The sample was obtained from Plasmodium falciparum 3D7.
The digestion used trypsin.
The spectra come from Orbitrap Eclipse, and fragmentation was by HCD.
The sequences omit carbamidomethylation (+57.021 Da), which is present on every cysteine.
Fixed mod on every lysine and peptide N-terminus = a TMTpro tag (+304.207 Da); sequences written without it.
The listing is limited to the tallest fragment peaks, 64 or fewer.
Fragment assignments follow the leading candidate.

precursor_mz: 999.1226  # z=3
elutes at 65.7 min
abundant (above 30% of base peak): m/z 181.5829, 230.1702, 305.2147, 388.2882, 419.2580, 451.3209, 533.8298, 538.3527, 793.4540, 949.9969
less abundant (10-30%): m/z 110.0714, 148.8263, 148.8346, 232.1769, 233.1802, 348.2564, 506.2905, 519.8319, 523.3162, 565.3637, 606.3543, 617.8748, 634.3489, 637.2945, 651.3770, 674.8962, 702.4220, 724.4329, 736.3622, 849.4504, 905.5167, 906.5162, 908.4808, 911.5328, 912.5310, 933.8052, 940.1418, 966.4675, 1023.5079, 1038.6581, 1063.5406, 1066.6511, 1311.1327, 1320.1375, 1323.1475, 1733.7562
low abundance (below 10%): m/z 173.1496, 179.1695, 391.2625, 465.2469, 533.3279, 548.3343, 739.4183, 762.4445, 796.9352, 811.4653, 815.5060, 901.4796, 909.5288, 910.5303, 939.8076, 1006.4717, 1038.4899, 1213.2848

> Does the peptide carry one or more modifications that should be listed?
Yes, it carries phosphorylation on S10 and phosphorylation on S14.

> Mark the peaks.
y1 +K 451.3209
y2 +S 538.3527
y3 +W 724.4329
b1 +N 419.2580
b2 +S 506.2905
b3 +Q 634.3489
b4 +K 1066.6511
b4^2+ 533.8298
b6^2+ +PA 617.8748
b7^2+ +N 674.8962
b8^2+ +E 739.4183
b9^2+ +D 796.9352
y4-H3PO4 793.4540
y5-H3PO4 908.4808
y6-H3PO4 1023.5079
a1 391.2625
a3 606.3543
a4 1038.6581
precursor-H3PO4^3+ 966.4675
whole tag 305.2147

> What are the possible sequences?
- NSQKPANEDS[Phospho]DDDS[Phospho]WSK [firm, 99%]

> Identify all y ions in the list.
y1, y2 and y3.

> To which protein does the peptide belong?
AP2 domain transcription factor, putative (PF3D7_1239200, Q8I531), residues 2338 to 2354.

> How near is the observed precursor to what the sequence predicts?
The calculated m/z comes out at 999.1228, for an error of -0.2 ppm.

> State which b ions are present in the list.
b1, b2, b3, b4, b6, b7, b8 and b9.